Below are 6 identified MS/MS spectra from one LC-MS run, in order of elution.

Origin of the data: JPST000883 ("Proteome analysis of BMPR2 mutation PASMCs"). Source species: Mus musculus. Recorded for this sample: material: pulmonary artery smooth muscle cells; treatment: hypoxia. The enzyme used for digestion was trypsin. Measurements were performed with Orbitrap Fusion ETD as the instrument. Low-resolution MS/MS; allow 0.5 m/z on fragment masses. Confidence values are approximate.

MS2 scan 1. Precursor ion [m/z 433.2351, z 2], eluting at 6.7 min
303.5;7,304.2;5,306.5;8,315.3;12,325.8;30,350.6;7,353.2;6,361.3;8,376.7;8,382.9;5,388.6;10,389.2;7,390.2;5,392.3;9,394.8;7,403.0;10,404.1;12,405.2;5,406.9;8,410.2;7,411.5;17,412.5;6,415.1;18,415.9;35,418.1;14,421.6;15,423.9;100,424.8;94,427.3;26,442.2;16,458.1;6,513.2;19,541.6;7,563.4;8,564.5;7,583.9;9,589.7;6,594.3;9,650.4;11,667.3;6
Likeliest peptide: TNHAAVPR
Confidence in the match: 0.98
Alternatives: -
Formula: C36H60N14O11; Explained intensity: 14%; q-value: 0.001
Annotation:
325.8 → y6++
513.2 → y5
442.2 → y4
650.4 → y6
594.3 → b6

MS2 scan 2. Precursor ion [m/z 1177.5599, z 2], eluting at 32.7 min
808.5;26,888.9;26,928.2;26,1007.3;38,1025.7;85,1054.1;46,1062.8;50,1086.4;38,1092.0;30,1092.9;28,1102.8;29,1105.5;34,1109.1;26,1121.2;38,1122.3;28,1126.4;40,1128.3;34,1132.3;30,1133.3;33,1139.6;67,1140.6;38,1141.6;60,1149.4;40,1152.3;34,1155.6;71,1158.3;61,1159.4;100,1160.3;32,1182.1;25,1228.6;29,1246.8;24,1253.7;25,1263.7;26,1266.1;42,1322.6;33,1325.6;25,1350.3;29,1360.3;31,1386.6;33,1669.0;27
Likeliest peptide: TEMKQEREPVGTC[Carbamidomethyl]FLQDGTK
Confidence in the match: 0.90
Alternatives: -
Formula: C98H160N28O35S2; Explained intensity: 19%; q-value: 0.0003
Annotation:
1025.7 → b17++
1062.8 → y18++
1126.4 → y10
1322.6 → y12
1386.6 → b12
1228.6 → b10
808.5 → y7

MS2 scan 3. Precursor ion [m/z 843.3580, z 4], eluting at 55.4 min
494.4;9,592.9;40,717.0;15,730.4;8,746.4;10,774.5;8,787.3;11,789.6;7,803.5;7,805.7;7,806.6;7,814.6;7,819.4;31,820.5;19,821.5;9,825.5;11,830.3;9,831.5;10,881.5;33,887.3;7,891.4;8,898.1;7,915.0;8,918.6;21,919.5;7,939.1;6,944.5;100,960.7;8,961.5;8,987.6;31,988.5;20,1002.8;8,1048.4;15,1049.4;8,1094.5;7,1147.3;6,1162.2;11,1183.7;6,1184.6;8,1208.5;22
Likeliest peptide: VC[Carbamidomethyl]ELDESNTPMC[Carbamidomethyl]VC[Carbamidomethyl]QDPTSC[Carbamidomethyl]PAPIGEFEK
Confidence in the match: 0.90
Alternatives: -
Formula: C138H216N36O52S5; Explained intensity: 34%; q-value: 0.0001
Annotation:
819.4 → y7
987.6 → y9
918.6 → y16++
988.5 → y9 13C
820.5 → y7 13C
1048.4 → b9
717.0 → y13++
1162.2 → y20++
746.4 → b6
494.4 → y9++
1049.4 → b9 13C
774.5 → y14++

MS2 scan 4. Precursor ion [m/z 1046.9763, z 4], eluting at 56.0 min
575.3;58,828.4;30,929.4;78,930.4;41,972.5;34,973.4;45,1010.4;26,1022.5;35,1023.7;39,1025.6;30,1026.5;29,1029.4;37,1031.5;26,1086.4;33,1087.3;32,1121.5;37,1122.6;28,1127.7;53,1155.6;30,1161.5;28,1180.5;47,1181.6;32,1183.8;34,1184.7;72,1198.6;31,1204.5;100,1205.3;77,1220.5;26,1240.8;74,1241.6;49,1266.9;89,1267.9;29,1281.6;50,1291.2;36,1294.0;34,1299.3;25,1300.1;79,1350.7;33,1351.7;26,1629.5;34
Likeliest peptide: SSDSLESRDQDFPAHENQPLLLTSGC[Carbamidomethyl]QENPQEWVDR
Confidence in the match: 0.90
Alternatives: -
Formula: C175H266N52O66S; Explained intensity: 34%; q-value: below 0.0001
Annotation:
1204.5 → b32+++
929.4 → y7
1240.8 → b22++
575.3 → y4
1127.7 → b20++
930.4 → y7 13C
1291.2 → b23++
1022.5 → b18++
1086.4 → b29+++
1161.5 → b31+++
1220.5 → b11
1299.3 → b34+++ or y33+++

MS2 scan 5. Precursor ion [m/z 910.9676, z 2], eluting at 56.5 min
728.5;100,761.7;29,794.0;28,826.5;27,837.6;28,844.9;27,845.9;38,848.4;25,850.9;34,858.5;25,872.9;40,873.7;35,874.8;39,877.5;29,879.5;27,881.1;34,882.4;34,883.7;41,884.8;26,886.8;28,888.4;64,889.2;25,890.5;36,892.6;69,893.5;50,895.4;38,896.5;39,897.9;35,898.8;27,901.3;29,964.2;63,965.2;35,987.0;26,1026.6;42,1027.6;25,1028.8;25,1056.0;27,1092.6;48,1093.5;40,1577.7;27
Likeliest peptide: FSMPGFKAEGPEVSLPK
Confidence in the match: 0.90
Alternatives: -
Formula: C84H129N19O24S; Explained intensity: 21%; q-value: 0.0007
Annotation:
728.5 → y14++
1026.6 → y10
794.0 → y15++
837.6 → y16++
1577.7 → b15
826.5 → y8
1027.6 → y10 13C
848.4 → b8-H2O

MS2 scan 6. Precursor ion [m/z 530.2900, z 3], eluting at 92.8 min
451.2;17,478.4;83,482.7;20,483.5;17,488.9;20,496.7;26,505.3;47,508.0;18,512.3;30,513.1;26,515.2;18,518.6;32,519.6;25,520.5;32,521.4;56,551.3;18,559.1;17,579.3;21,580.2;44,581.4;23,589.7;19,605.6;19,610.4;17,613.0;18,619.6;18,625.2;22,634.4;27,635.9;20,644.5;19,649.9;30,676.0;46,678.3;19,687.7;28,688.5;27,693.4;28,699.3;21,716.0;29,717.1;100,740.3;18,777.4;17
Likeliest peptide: GVPEELTGLLEYLR
Confidence in the match: 0.90
Alternatives: -
Formula: C72H117N17O23; Explained intensity: 27%; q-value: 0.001
Annotation:
717.1 → y12++
505.3 → b10++
580.2 → y4
512.3 → b5
693.4 → y5
625.2 → b6
482.7 → y8++
451.2 → y3